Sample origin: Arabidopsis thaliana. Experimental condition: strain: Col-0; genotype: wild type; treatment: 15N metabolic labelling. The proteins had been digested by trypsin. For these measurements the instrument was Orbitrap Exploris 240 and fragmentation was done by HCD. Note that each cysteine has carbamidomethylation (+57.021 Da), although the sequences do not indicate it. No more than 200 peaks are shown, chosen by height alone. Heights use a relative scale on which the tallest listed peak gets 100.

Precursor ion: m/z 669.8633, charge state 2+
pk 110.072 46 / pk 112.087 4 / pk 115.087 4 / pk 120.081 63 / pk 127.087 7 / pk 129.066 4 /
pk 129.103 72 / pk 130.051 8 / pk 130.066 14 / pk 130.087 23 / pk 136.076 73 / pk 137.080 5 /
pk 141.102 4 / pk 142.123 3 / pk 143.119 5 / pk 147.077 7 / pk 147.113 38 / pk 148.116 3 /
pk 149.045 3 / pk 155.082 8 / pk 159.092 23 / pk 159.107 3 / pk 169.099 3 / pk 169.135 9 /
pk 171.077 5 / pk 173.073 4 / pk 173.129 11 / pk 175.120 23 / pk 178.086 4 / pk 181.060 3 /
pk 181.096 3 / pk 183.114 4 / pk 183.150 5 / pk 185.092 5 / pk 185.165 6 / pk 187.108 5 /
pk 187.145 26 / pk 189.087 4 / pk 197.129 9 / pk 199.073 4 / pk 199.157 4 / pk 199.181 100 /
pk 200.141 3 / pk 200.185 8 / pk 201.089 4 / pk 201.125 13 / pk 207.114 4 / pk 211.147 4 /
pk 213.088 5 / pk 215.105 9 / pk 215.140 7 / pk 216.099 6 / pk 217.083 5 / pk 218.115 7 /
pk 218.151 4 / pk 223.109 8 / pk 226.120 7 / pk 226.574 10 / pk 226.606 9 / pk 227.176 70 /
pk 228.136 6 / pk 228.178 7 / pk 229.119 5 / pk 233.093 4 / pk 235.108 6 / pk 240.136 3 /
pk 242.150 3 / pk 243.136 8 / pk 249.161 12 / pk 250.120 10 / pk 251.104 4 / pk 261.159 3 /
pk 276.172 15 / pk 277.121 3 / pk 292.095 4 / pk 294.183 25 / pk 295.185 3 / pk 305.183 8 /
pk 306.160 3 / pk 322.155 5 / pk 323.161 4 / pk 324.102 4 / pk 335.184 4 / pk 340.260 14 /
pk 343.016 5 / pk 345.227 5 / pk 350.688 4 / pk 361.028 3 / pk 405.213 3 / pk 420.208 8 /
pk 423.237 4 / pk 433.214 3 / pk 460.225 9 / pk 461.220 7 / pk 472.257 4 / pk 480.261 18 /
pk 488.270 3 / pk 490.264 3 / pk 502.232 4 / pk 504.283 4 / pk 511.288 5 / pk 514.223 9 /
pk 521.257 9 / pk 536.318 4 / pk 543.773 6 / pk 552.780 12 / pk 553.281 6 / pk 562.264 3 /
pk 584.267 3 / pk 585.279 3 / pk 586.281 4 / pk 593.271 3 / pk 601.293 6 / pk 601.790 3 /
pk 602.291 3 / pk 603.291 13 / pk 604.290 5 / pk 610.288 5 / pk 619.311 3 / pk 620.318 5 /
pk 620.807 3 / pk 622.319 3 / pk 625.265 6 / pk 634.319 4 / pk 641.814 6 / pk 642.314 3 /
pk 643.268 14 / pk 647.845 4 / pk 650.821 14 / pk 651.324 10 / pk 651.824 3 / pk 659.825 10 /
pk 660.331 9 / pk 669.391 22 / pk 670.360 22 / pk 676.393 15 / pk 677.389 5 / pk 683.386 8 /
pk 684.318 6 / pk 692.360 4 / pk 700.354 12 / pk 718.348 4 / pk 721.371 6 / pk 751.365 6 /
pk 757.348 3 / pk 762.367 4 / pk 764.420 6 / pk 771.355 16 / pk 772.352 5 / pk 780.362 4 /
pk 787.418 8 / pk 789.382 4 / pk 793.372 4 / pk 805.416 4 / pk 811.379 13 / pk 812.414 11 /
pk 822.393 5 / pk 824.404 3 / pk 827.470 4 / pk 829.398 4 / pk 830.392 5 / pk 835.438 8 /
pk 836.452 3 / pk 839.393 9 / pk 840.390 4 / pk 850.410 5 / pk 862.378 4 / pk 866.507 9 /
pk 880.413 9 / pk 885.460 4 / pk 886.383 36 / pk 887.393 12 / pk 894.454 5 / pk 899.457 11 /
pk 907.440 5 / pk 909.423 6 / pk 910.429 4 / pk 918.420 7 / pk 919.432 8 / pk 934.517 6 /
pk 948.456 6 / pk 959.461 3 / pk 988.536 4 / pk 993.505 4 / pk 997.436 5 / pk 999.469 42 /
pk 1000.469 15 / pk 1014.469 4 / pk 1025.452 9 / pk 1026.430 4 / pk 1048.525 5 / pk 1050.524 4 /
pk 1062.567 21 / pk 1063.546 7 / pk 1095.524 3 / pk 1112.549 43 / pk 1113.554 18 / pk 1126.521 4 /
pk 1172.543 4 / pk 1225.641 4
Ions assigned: y1-H2O at 129.10; y1-NH3 at 130.09; imm. Y at 136.08; imm. Y iso1 at 137.08; y1 at 147.11; y1 iso1 at 148.12; a2 at 199.18; y2-H2O at 200.14; a2 iso1 at 200.19; y2-NH3 at 201.13; y2 at 218.15; b2 at 227.18; b2 iso1 at 228.18; y3 at 305.18; b3 at 340.26; y4 at 420.21; y5 at 521.26; y6 at 684.32; y7 at 771.36; y7 iso1 at 772.35; y8 at 886.38; y8 iso1 at 887.39; y9 at 999.47; y9 iso1 at 1000.47; y10-NH3 at 1095.52; y10 at 1112.55; y10 iso1 at 1113.55; y11 at 1225.64
Likeliest peptide: IIILDSYTDSAK - 99%
PTMs: none
Elemental formula: C60H99N13O21
Precursor mass error: +3.1 ppm
Share of listed intensity explained: 35%
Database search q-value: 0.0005
Measured neutral mass: 1337.712 Da
Specificity: one end was not made by the enzyme
Residues whose order the peaks leave open: none